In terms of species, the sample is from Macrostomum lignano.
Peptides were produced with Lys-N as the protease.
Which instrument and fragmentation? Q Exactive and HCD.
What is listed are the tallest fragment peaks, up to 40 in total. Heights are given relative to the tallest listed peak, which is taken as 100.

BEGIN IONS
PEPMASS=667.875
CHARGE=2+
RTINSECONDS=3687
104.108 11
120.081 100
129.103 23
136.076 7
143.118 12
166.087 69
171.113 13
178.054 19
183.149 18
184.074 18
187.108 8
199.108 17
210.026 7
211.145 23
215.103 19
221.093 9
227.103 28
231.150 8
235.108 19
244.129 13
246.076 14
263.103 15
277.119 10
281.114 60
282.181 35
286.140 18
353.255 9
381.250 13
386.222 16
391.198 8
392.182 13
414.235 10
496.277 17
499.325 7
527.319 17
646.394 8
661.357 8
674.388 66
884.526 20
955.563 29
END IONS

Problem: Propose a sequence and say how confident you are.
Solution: KDAVLFPLAVDF, 0.99

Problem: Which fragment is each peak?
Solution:
y1 166.087
y2 281.114
y6 661.357
b2 244.129
b4 414.235
b5 527.319
b6 674.388
b7++ 386.222
b8 884.526
b9 955.563
y2-H2O 263.103
b2-NH3 227.103
a5 499.325
a6 646.394
internal AV-CO 143.118
internal AV 171.113
internal PL-CO 183.149
internal VD-CO 187.108
internal PL 211.145
internal VD 215.103
internal PLA 282.181
internal DAV 286.140
internal PLAV 381.250
internal PLAVD 496.277
imm(F) 120.081